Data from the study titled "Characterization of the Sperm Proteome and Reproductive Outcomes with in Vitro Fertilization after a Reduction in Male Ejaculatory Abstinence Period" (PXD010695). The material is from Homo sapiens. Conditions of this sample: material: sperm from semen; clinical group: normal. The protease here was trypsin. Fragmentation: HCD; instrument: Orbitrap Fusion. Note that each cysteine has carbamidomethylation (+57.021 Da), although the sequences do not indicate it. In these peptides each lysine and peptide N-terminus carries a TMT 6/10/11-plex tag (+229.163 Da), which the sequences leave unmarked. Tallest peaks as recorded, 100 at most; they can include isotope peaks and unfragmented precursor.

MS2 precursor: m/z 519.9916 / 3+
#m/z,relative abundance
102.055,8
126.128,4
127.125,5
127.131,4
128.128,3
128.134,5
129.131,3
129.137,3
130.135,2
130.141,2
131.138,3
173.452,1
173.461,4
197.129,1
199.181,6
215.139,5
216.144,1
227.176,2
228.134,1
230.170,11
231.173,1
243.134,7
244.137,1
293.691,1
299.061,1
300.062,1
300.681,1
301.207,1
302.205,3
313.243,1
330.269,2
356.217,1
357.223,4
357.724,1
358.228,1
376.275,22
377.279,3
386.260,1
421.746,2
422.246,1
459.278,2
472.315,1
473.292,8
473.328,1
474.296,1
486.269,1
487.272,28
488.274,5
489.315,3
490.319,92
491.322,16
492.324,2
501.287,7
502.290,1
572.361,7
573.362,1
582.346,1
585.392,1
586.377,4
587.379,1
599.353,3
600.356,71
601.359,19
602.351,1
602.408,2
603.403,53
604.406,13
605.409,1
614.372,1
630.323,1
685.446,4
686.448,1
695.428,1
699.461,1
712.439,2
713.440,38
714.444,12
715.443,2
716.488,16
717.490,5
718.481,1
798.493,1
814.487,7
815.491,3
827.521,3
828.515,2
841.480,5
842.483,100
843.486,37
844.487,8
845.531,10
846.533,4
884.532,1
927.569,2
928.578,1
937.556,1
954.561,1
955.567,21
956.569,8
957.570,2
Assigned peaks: immonium E = 102.055, reporter ion = 126.128, reporter ion = 127.125, reporter ion = 127.131, reporter ion = 128.128, reporter ion = 128.134, reporter ion = 129.131, reporter ion = 129.137, reporter ion = 130.135, reporter ion = 130.141, reporter ion = 131.138, internal II-28 = 199.181, internal EI-28 = 215.139, internal EI-28+i = 216.144, internal II = 227.176, internal IN = 228.134, cleaved tag = 230.170, cleaved tag+i = 231.173, internal EI = 243.134, internal EI+i = 244.137, y3-17^2 = 293.691, b1 = 301.207, y3^2 = 302.205, internal EII = 356.217, y1 = 376.275, y1+i = 377.279, a3 = 459.278, y2-17 = 473.292, y2-17+i = 474.296, b3 = 487.272, b3+i = 488.274, y2 = 490.319, y2+i = 491.322, y2+2i = 492.324, a4 = 572.361, a4+i = 573.362, b4-18 = 582.346, y3-18 = 585.392, y3-17 = 586.377, y3-17+i = 587.379, b4 = 600.356, b4+i = 601.359, y3 = 603.403, y3+i = 604.406, y3+2i = 605.409, a5 = 685.446, a5+i = 686.448, b5-18 = 695.428, y4-17 = 699.461, b5 = 713.440, b5+i = 714.444, b5+2i = 715.443, y4 = 716.488, y4+i = 717.490, a6 = 814.487, a6+i = 815.491, y5-18 = 827.521, b6 = 842.483, b6+i = 843.486, b6+2i = 844.487, y5 = 845.531, y5+i = 846.533, a7 = 927.569, a7+i = 928.578, b7-18 = 937.556, b7 = 955.567, b7+i = 956.569, b7+2i = 957.570
Top hit: AGEIIEIINK
Match probability: 99%
Calculated monoisotopic mass: 1556.9543 Da; Share of listed intensity explained: 93%; Bonds covered: 8 of 9; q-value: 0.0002; Protein match: Nucleoside diphosphate kinase homolog 7 (NME7, Q9Y5B8); Protein positions: 106-115; Species: Homo sapiens; Neutral mass: 1556.953 Da